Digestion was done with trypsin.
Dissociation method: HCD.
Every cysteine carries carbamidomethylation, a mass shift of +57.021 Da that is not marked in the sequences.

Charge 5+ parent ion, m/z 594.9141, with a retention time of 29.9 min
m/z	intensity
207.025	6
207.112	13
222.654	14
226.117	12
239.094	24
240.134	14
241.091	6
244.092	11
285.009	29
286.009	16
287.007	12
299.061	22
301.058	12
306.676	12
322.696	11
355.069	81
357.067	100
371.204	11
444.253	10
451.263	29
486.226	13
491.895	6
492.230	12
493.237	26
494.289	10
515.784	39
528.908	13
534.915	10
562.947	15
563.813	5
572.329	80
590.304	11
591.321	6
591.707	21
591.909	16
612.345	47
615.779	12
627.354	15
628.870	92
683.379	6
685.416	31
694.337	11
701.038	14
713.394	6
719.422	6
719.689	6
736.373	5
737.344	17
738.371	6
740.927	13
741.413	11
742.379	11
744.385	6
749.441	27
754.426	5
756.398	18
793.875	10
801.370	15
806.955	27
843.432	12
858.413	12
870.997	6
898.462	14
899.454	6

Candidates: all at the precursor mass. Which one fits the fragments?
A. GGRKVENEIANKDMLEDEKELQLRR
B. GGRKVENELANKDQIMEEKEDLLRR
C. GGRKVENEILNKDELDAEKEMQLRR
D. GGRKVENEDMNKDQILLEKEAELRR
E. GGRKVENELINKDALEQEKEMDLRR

Answer: D (GGRKVENEDMNKDQILLEKEAELRR). Ion matches (b and y): 6 for A, 5 for B, 5 for C, 18 for D and 5 for E.

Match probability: 99%
Labelled peaks: 222.654: y3++, 322.696: y5++, 451.263: y7++, 515.784: y8++, 572.329: y9++, 628.870: y10++, 685.416: y11++, 749.441: y12++, 806.955: y13++, 870.997: y14++, 701.038: y17+++, 627.354: b6+, 371.204: b7++, 493.237: b9++, 615.779: b11++, 737.344: b13++, 491.895: b13+++, 801.370: b14++, 756.398: y6-NH3+, 563.813: y9-NH3++, 740.927: y12-NH3++, 591.321: precursor-H2O^5, 244.092: int(EN)